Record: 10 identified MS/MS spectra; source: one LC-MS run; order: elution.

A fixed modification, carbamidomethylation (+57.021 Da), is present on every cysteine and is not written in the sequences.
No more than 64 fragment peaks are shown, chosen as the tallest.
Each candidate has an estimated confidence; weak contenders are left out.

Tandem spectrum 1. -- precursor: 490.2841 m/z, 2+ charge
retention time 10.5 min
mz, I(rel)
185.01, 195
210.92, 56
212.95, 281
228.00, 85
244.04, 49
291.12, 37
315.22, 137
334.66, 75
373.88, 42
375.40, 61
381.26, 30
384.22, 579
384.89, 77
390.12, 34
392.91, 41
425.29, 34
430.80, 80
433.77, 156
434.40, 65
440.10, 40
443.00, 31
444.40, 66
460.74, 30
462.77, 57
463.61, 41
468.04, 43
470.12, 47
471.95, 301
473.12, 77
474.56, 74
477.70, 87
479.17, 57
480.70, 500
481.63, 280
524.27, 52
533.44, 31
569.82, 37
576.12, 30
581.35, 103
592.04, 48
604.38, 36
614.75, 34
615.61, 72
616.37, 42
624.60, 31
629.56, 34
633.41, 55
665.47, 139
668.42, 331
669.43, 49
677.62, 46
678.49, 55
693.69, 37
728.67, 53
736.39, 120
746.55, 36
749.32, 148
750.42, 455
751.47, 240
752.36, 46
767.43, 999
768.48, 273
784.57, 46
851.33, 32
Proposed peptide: LVVSHEAPK (very strong, 99%)
Explained peaks: 315.22 [y3]; 381.26 [b4-H2O]; 384.22 [y7^2]; 433.77 [y8^2]; 581.35 [y5]; 665.47 [b6]; 668.42 [y6]; 669.43 [y6 13C]; 736.39 [b7]; 749.32 [y7-H2O]; 750.42 [y7-NH3]; 751.47 [y7-NH3 13C]; 767.43 [y7]; 768.48 [y7 13C]

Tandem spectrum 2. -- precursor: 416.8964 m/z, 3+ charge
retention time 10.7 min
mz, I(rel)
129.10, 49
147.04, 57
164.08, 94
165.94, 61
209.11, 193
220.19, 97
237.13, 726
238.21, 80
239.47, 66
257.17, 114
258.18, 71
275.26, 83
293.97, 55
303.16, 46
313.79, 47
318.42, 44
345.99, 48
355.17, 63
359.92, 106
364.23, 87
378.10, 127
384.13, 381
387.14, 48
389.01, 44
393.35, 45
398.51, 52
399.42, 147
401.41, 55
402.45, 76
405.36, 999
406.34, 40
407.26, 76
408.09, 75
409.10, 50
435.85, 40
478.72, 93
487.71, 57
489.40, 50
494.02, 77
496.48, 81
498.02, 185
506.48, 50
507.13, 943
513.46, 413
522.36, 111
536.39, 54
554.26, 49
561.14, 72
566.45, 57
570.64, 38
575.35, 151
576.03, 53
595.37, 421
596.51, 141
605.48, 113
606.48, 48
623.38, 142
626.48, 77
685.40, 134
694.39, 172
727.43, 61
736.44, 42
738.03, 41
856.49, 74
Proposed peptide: VHGVETLTHQK (very strong, 99%)
Explained peaks: 220.19 [b2-NH3]; 237.13 [b2]; 257.17 [y4^2 or y2-H2O]; 275.26 [y2]; 313.79 [y5^2]; 359.92 [b7-H2O^2]; 364.23 [y6^2]; 384.13 [y10^3]; 393.35 [b4]; 478.72 [y8^2 or b9-H2O^2]; 498.02 [y9-H2O^2]; 507.13 [y9^2]; 513.46 [y4]; 522.36 [b5]; 575.35 [y10^2]; 623.38 [b6]; 626.48 [y5]; 727.43 [y6]; 736.44 [b7]; 856.49 [y7]

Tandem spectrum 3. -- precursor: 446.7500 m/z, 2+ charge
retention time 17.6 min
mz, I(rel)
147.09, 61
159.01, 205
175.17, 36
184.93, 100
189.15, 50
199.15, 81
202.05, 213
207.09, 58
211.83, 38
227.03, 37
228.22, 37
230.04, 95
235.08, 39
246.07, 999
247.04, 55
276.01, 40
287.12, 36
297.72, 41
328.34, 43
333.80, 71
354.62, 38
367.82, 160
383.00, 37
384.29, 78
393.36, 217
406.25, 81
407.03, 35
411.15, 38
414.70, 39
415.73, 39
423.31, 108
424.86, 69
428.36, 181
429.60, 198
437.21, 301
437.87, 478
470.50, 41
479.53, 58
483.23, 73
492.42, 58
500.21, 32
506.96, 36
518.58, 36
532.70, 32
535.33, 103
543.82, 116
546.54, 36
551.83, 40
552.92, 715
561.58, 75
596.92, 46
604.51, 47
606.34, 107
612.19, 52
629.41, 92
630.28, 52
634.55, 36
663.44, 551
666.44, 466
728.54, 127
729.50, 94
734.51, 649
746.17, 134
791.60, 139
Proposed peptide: TGAGNVFVK (very strong, 99%)
Explained peaks: 147.09 [y1]; 159.01 [b2]; 202.05 [a3]; 230.04 [b3]; 246.07 [y2]; 287.12 [b4]; 367.82 [y7^2]; 393.36 [y3]; 437.87 [p-H2O^2]; 483.23 [b6-NH3]; 492.42 [y4]; 500.21 [b6]; 606.34 [y5]; 629.41 [b7-H2O]; 663.44 [y6]; 734.51 [y7]; 746.17 [b8]; 791.60 [y8]

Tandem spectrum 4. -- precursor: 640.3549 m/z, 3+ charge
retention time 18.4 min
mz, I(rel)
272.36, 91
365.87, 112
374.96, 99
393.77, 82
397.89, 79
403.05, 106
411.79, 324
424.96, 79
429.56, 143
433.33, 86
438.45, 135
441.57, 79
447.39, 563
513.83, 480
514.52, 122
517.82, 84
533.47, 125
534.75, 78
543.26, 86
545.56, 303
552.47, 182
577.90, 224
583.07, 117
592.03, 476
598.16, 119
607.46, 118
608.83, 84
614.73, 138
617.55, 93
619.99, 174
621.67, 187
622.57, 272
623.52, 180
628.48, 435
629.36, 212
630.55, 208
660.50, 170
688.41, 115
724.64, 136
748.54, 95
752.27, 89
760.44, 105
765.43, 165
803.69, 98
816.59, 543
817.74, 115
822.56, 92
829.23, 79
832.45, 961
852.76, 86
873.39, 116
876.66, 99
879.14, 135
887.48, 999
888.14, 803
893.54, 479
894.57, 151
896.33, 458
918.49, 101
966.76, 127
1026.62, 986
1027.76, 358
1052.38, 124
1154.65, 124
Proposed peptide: KQGTGGVHGAPLGVDEIKR (very strong, 99%)
Explained peaks: 403.05 [b9-H2O^2]; 411.79 [b9^2]; 438.45 [b10-H2O^2]; 447.39 [b10^2]; 513.83 [y9^2]; 545.56 [y4]; 552.47 [b12^2]; 577.90 [y11^2]; 621.67 [b14-H2O^2]; 628.48 [b7]; 629.36 [b7 13C]; 660.50 [y5]; 724.64 [y14^2]; 748.54 [b8-NH3]; 765.43 [b8]; 803.69 [y16^2]; 816.59 [y7]; 817.74 [y7 13C]; 822.56 [b9]; 873.39 [b18^2]; 893.54 [b10]; 894.57 [b10 13C]; 896.33 [y18^2]; 1026.62 [y9]; 1027.76 [y9 13C]; 1154.65 [y11]

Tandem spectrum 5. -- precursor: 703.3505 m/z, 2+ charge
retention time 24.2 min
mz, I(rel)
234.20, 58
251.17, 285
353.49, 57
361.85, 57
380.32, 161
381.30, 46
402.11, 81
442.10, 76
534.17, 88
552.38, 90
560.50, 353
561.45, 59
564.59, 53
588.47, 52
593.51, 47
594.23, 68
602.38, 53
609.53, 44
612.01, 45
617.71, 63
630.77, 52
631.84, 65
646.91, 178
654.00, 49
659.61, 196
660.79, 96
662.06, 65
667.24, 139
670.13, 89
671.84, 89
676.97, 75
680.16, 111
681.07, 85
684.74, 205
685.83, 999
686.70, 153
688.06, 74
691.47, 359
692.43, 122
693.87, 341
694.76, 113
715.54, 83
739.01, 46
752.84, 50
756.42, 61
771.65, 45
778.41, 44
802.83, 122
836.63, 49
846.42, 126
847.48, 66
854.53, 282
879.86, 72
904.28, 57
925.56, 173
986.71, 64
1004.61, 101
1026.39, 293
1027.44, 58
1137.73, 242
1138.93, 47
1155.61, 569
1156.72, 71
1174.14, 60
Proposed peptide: LHETAYMGTGLGR (very strong, 99%)
Explained peaks: 234.20 [b2-NH3]; 251.17 [b2]; 380.32 [b3]; 381.30 [b3 13C]; 552.38 [b5]; 560.50 [y6]; 561.45 [y6 13C]; 646.91 [y12^2]; 691.47 [y7]; 692.43 [y7 13C]; 693.87 [p-H2O^2]; 715.54 [b6]; 836.63 [y8-H2O]; 846.42 [b7]; 847.48 [b7 13C]; 854.53 [y8]; 925.56 [y9]; 1004.61 [b9]; 1137.73 [y11-H2O]; 1155.61 [y11]

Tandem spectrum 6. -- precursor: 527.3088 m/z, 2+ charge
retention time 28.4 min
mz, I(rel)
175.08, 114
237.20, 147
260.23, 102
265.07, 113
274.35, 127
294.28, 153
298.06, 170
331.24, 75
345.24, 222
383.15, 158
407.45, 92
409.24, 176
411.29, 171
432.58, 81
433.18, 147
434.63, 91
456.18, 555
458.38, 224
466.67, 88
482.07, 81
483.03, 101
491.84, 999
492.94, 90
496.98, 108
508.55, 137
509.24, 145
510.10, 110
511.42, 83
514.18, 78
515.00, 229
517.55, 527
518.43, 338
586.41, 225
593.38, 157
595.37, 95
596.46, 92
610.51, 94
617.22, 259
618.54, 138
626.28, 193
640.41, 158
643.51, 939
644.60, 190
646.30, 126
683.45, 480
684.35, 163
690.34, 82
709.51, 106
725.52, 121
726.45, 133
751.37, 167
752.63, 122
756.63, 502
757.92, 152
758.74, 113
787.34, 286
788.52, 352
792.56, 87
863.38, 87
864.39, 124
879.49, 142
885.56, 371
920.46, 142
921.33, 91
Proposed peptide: APELGQIAVR (very strong, 99%)
Explained peaks: 175.08 [y1]; 274.35 [y2]; 298.06 [b3]; 345.24 [y3]; 411.29 [b4]; 458.38 [y4]; 491.84 [y9^2]; 586.41 [y5]; 643.51 [y6]; 644.60 [y6 13C]; 709.51 [b7]; 756.63 [y7]; 879.49 [b9]; 885.56 [y8]

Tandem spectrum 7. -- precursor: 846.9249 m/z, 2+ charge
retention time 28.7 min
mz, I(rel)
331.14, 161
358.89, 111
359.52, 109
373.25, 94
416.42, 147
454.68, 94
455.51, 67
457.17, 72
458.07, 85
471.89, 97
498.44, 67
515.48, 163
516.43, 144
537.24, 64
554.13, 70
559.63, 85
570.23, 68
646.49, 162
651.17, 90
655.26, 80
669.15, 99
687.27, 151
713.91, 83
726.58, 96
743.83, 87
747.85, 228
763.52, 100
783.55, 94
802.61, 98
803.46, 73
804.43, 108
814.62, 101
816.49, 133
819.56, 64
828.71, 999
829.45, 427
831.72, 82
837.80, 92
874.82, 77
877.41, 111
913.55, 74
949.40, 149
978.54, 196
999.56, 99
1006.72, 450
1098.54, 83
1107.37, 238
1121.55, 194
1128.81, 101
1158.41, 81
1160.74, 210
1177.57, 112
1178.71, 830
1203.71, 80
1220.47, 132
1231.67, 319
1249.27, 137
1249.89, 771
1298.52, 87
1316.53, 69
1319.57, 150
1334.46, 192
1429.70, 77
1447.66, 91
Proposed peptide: TNDIAGDGTTTSTVLAR (very strong, 99%)
Explained peaks: 331.14 [b3]; 498.44 [b5-NH3]; 515.48 [b5]; 554.13 [b6-H2O]; 646.49 [y6]; 669.15 [b7-H2O]; 687.27 [b7]; 837.80 [p-H2O^2]; 949.40 [y9]; 1006.72 [y10]; 1121.55 [y11]; 1178.71 [y12]; 1249.89 [y13]; 1316.53 [b14-H2O]; 1334.46 [b14]; 1429.70 [b15-H2O]; 1447.66 [b15]

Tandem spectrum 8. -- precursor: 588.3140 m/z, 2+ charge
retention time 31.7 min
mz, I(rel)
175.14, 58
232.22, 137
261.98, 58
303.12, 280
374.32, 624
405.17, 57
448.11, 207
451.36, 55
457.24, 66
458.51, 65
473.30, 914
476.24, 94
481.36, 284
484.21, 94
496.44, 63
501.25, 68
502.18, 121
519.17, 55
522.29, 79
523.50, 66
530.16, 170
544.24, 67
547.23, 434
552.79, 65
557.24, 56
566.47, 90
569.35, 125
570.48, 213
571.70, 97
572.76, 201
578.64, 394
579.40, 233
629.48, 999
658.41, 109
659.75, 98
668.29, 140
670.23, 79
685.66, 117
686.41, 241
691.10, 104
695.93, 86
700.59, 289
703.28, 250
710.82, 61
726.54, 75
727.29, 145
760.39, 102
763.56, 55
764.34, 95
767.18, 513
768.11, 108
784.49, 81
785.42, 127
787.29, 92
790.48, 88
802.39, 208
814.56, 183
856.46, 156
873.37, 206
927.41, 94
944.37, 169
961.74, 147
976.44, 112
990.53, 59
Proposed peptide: VDFNAGVVAAGR (very strong, 99%)
Explained peaks: 175.14 [y1]; 232.22 [y2]; 303.12 [y3]; 374.32 [y4]; 473.30 [y5]; 476.24 [b4]; 481.36 [y10^2]; 519.17 [a5]; 547.23 [b5]; 629.48 [y7]; 686.41 [b7-NH3]; 700.59 [y8]; 703.28 [b7]; 784.49 [b8-H2O]; 785.42 [b8-NH3]; 802.39 [b8]; 814.56 [y9]; 856.46 [b9-NH3]; 873.37 [b9]; 927.41 [b10-NH3]; 961.74 [y10]

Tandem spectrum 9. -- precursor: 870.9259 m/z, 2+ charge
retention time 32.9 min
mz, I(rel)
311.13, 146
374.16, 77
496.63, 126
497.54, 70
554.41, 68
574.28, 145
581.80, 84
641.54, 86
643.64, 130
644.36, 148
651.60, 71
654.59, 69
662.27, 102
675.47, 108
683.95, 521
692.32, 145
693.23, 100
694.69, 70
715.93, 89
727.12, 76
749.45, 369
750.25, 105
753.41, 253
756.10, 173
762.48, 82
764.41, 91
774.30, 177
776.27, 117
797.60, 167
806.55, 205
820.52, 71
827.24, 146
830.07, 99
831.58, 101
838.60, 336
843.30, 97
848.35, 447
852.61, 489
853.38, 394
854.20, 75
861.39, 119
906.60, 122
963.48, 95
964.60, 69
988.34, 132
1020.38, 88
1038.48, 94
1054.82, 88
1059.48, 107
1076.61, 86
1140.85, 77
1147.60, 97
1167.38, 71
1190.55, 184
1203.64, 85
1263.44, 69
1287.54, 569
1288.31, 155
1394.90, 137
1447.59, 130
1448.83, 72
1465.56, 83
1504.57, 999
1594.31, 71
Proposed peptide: HVGCPMAITAENLAEK (very strong, 99%)
Explained peaks: 574.28 [y5]; 644.36 [y12^2]; 753.41 [b7]; 774.30 [y7]; 848.35 [b8-H2O]; 988.34 [y9]; 1020.38 [b10-H2O]; 1038.48 [b10]; 1059.48 [y10]; 1167.38 [b11]; 1190.55 [y11]; 1263.44 [b12-H2O]; 1287.54 [y12]; 1447.59 [y13]; 1465.56 [b14]; 1504.57 [y14]

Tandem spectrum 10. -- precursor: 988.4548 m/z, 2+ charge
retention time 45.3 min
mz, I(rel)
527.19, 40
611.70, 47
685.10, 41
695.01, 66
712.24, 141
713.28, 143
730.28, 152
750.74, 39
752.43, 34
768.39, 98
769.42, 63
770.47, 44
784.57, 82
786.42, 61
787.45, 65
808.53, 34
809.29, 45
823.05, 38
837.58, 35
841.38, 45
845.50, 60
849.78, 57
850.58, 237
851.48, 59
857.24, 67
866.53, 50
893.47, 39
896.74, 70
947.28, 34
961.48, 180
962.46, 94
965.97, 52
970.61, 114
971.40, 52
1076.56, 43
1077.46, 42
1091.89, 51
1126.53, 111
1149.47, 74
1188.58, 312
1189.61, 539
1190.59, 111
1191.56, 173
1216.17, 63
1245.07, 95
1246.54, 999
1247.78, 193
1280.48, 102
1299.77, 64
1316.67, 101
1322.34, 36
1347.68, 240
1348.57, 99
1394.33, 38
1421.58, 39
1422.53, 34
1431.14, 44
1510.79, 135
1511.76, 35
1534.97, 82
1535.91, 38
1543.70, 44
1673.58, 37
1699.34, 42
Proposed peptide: NMGYYTPGIEPSFSGEVK (strong, 90%)
Explained peaks: 712.24 [b6-H2O]; 713.28 [b6-NH3]; 730.28 [b6]; 809.29 [b7-H2O]; 837.58 [y15^2]; 850.58 [y8]; 851.48 [y8 13C]; 961.48 [y9-H2O]; 962.46 [y9-H2O 13C]; 1126.53 [b10]; 1149.47 [y11]; 1246.54 [y12]; 1347.68 [y13]; 1348.57 [y13 13C]; 1510.79 [y14]; 1511.76 [y14 13C]

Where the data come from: The study examines how salt (NaCl) concentration in the growth medium affects squalene metabolism in the thraustochytrid Thraustochytrium sp. ATCC 26185. Cells grown at 0 and 5 g/L NaCl were harvested at the point of highest specific squalene productivity and compared by fractionated proteomics. For digestion, trypsin was used. Tandem mass spectra were obtained by CID. Low-resolution MS/MS; allow 0.5 m/z on fragment masses.